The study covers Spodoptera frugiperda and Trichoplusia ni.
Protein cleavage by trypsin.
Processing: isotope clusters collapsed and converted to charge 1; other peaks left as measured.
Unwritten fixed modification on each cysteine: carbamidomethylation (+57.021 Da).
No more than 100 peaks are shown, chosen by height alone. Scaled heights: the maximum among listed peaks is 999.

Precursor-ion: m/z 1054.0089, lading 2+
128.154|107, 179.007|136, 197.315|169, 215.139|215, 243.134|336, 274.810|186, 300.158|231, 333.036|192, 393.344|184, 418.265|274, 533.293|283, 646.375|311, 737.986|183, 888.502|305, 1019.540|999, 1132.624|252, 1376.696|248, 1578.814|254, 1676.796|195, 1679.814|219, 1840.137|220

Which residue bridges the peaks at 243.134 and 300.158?
Gap of 57.024 observed, consistent with residue mass 57.021 for glycine (G).

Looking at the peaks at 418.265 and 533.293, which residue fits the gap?
The gap is 115.028, which matches aspartate (D), residue mass 115.027.

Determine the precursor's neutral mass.
2106.003 Da, from (m/z − 1.00728) × 2.

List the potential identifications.
LEGETSNDELMEILDSAIK (0.99)

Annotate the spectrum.
mz,ion
418.265,y4
533.293,y5
646.375,y6
888.502,y8
1019.540,y9
1132.624,y10
1376.696,y12
243.134,b2
300.158,b3
215.139,a2